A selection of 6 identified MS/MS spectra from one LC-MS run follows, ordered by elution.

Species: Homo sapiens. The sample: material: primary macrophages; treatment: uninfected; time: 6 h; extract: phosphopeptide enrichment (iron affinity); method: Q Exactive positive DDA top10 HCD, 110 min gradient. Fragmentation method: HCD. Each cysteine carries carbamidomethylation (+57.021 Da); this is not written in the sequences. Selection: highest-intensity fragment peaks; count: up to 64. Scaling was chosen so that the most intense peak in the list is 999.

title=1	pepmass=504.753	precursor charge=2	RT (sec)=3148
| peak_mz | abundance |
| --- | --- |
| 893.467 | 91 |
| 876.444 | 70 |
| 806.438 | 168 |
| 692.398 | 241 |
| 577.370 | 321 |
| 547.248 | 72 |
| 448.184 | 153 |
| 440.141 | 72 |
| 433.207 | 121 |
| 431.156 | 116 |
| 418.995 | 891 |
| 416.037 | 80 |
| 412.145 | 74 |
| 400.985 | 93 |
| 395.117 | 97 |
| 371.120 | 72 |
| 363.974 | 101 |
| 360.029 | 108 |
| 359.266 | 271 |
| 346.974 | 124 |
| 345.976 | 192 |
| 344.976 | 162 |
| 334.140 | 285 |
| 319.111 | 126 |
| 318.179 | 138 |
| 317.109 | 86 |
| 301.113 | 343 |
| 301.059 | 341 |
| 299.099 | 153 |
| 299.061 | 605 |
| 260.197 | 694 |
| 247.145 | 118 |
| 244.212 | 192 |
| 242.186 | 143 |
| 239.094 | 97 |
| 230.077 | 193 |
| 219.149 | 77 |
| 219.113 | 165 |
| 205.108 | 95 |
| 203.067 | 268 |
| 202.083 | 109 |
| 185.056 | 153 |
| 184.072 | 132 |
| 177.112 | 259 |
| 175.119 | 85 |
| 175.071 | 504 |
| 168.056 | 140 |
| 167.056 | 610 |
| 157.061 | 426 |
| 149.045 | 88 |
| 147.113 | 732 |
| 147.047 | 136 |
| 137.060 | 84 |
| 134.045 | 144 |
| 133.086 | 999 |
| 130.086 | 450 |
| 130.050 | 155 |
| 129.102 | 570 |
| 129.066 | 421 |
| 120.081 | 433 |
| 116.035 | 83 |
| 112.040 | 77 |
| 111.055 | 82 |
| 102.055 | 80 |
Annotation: y1 at 147.113; y2 at 260.197; y3 at 359.266; y5 at 577.370; y6 at 692.398; y7 at 806.438; y8 at 893.467; b2 at 203.067; b3 at 317.109; y1-H2O at 129.102; y1-NH3 at 130.086; y2-H2O at 242.186; y8-NH3 at 876.444; b2-H2O at 185.056; b3-H2O at 299.099; a2 at 175.071; internal NDA at 301.113; internal AFV at 318.179; internal DAF at 334.140; internal DAFV at 433.207; internal NDAF at 448.184; F immonium at 120.081
Likeliest peptide: N(+0.98)SNDAFVLK 0.98

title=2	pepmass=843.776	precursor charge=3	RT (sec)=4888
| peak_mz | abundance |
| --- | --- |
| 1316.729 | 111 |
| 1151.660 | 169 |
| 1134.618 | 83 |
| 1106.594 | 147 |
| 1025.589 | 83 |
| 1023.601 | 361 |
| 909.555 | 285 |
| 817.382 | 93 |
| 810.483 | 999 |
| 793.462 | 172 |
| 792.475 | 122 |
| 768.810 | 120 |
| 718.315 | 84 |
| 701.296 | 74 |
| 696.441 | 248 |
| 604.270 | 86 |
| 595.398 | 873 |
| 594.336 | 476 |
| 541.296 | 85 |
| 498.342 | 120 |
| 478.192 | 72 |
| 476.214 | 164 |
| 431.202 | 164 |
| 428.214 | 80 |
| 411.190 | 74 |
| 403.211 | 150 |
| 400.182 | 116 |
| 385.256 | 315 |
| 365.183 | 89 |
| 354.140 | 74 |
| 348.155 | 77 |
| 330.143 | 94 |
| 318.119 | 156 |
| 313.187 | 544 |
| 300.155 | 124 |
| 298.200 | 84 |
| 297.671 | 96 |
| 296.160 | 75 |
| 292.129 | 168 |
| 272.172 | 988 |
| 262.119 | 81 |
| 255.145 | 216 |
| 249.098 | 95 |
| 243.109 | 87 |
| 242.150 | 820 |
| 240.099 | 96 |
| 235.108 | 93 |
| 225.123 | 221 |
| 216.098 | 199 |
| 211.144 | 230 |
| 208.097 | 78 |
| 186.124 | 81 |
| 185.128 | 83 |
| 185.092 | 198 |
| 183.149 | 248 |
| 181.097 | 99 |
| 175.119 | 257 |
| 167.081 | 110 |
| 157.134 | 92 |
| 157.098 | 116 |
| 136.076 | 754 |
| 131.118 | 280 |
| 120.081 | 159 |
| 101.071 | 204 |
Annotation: y1 at 175.119; y2 at 272.172; y3 at 385.256; y4 at 498.342; y5 at 595.398; y5 2+ at 298.200; y6 at 696.441; y7 at 810.483; y8 at 909.555; y9 at 1023.601; y10 at 1151.660; b2 at 242.150; b3 at 313.187; b5 at 541.296; y2-NH3 at 255.145; y7-H2O at 792.475; y7-NH3 at 793.462; y10-NH3 at 1134.618; b2-NH3 at 225.123; b3-NH3 at 296.160; internal PS-CO at 157.098; internal AL-CO at 157.134; internal PS-H2O at 167.081; internal PI-CO at 183.149; internal PS at 185.092; internal AL at 185.128; internal PI at 211.144; internal NT at 216.098; internal QN at 243.109; internal FN at 262.119; internal YQ at 292.129; internal ALD at 300.155; internal PSY-H2O at 330.143; internal PSY at 348.155; internal NTPS at 400.182; internal QALD at 428.214; internal PSYQ at 476.214; internal DFNT at 478.192; internal PSYQQ at 604.270; internal PSYQQN at 718.315; Q immonium at 101.071; F immonium at 120.081; Y immonium at 136.076
Likeliest peptide: LQALDFNTPSYQQNVNTPILPR 0.99

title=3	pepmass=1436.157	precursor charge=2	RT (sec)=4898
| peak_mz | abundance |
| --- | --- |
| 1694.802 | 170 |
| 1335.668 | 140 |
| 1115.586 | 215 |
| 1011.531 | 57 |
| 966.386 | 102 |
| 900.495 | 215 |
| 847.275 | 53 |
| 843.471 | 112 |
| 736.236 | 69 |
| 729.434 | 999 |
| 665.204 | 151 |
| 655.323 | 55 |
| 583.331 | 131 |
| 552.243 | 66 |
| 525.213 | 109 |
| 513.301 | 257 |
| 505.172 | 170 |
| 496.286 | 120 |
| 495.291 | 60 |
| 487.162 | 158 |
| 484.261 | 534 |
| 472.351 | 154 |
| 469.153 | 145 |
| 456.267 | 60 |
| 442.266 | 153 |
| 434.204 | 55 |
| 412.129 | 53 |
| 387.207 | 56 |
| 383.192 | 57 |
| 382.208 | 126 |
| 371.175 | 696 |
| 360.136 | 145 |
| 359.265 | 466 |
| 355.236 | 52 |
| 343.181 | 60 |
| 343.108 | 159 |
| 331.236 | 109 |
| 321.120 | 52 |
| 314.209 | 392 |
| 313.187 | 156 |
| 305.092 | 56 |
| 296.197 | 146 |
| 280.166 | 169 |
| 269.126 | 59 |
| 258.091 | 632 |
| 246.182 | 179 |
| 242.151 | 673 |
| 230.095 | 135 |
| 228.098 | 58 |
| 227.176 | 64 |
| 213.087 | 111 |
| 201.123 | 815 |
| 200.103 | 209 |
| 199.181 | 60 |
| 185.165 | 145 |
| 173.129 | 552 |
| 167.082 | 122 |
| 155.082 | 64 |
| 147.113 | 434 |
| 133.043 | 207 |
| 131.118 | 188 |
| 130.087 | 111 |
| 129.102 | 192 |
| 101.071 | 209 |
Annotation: y1 at 147.113; y2 at 246.182; y3 at 359.265; y4 at 472.351; y6 at 729.434; y7 at 843.471; y8 at 900.495; y10 at 1115.586; y12 at 1335.668; y15 at 1694.802; b2 at 201.123; b3 at 314.209; b4 at 442.266; b5 at 513.301; y1-H2O at 129.102; y1-NH3 at 130.087; y9-NH3 at 1011.531; b3-H2O at 296.197; b5-H2O at 495.291; b6-H2O at 655.323; a2 at 173.129; internal LL-CO at 199.181; internal QA at 200.103; internal DP at 213.087; internal LL at 227.176; internal PC-CO at 230.095; internal LQ at 242.151; internal PC at 258.091; internal GNP at 269.126; internal CSG at 305.092; internal LQA at 313.187; internal LLQ at 355.236; internal QAC at 360.136; internal PCI at 371.175; internal CIL at 387.207; internal PCIL at 484.261; internal PCILV at 583.331; Q immonium at 101.071; C(cam) immonium at 133.043
Likeliest peptide: SLLQACSGMNDPDFGYSQGNPCILVK 0.99

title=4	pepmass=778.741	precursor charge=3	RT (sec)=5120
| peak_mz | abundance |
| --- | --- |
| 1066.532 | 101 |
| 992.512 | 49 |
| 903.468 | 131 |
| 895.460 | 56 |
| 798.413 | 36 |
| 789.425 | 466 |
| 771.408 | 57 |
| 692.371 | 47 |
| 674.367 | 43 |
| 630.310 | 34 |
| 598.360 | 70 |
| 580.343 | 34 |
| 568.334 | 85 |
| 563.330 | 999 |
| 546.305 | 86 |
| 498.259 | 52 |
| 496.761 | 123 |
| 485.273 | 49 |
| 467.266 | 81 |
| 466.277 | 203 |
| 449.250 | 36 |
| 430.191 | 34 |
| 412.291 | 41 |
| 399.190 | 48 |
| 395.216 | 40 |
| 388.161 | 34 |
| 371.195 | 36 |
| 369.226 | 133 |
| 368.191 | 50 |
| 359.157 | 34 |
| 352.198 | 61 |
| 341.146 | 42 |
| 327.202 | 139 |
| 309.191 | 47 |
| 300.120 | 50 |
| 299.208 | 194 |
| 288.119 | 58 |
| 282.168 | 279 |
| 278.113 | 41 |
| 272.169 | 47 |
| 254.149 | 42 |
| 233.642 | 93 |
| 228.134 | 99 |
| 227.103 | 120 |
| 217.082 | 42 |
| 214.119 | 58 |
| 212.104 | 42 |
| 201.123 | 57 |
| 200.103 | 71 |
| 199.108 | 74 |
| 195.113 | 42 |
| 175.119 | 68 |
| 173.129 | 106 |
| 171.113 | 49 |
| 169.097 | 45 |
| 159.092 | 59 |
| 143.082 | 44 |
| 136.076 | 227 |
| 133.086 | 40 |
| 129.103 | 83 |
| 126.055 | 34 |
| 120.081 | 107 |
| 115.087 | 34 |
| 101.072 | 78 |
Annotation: y1 at 175.119; y2 at 272.169; y3 at 369.226; y4 at 466.277; y4 2+ at 233.642; y5 at 563.330; y5 2+ at 282.168; y6 at 692.371; y7 at 789.425; y7 2+ at 395.216; y8 at 903.468; y9 at 1066.532; b2 at 171.113; b3 at 228.134; b4 at 327.202; b7 at 598.360; y3-NH3 at 352.198; y4-NH3 at 449.250; y5-NH3 at 546.305; y6-H2O at 674.367; y7-H2O at 771.408; b4-H2O at 309.191; b7-H2O at 580.343; a4 at 299.208; internal AA-CO at 115.087; internal AA at 143.082; internal IS-CO at 173.129; internal PP at 195.113; internal PE-CO at 199.108; internal AQ at 200.103; internal IS at 201.123; internal NP at 212.104; internal GGV at 214.119; internal SE at 217.082; internal PE at 227.103; internal YN at 278.113; internal SEA at 288.119; internal NPE at 341.146; internal SEAA at 359.157; Q immonium at 101.072; Y immonium at 136.076
Likeliest peptide: LGGVISAISEAAAQYNPEPPPPR 0.99

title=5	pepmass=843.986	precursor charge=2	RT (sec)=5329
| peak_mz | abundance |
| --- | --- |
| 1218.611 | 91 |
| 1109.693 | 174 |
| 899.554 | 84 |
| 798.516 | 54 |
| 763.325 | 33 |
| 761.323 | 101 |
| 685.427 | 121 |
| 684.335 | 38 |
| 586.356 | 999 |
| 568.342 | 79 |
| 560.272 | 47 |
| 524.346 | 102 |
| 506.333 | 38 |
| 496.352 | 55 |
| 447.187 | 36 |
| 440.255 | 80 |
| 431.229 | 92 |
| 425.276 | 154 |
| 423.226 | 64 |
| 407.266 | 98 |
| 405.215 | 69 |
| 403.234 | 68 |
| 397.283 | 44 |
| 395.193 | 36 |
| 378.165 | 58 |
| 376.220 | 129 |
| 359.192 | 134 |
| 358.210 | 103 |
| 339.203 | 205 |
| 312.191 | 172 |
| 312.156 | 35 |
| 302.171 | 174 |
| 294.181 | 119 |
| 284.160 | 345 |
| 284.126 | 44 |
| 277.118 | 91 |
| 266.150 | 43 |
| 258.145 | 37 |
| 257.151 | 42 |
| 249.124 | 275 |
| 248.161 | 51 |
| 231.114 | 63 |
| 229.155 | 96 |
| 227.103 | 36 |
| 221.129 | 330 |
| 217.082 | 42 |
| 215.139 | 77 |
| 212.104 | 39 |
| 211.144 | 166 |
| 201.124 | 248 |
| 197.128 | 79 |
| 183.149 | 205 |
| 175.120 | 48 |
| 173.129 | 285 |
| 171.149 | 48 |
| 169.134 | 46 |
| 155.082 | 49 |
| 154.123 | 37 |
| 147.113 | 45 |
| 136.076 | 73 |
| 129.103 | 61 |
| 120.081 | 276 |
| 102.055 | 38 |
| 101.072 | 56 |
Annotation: y1 at 147.113; y2 at 248.161; y3 at 376.220; y5 at 586.356; y6 at 685.427; y7 at 798.516; y8 at 899.554; y10 at 1109.693; b2 at 201.124; b3 at 302.171; y1-H2O at 129.103; y3-H2O at 358.210; y3-NH3 at 359.192; y5-H2O at 568.342; b3-H2O at 284.160; b4-H2O at 431.229; b5-H2O at 560.272; a2 at 173.129; internal VP-CO at 169.134; internal PL-CO at 183.149; internal VP at 197.128; internal PL at 211.144; internal LT at 215.139; internal TF-CO at 221.129; internal EP at 227.103; internal TF-H2O at 231.114; internal TF at 249.124; internal FE at 277.118; internal PLT-H2O at 294.181; internal PLT at 312.191; internal PIQ at 339.203; internal TFE at 378.165; internal PLTL at 425.276; internal PIQT at 440.255; internal PLTLV at 524.346; Q immonium at 101.072; E immonium at 102.055; F immonium at 120.081
Likeliest peptide: SLTFEPLTLVPIQTK 0.99

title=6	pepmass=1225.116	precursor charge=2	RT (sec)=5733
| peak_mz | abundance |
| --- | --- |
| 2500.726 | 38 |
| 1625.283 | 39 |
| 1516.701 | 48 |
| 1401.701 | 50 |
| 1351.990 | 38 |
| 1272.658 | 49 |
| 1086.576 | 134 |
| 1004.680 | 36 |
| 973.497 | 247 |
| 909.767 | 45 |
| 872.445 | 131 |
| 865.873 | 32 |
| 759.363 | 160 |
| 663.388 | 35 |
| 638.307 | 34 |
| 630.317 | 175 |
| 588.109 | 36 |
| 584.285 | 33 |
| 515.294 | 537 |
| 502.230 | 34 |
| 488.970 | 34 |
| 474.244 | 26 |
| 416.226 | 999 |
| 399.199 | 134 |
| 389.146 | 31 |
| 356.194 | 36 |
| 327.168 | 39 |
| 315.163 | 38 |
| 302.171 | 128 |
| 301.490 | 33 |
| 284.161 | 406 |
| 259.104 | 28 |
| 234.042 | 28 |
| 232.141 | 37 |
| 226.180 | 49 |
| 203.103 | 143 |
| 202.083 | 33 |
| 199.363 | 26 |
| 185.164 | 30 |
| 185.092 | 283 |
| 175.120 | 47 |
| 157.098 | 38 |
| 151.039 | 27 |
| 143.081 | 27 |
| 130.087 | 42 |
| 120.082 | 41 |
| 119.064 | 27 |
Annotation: y1 at 175.120; y2 at 232.141; y4 at 416.226; y5 at 515.294; y6 at 630.317; y7 at 759.363; y8 at 872.445; y9 at 973.497; y10 at 1086.576; y11 at 1272.658; y12 at 1401.701; b2 at 203.103; b3 at 302.171; y4-NH3 at 399.199; b2-H2O at 185.092; b3-H2O at 284.161; internal NS at 202.083; internal NSG at 259.104; F immonium at 120.082
Likeliest peptide: TTVLNSGFLDEWLTLEDVPSGR 0.99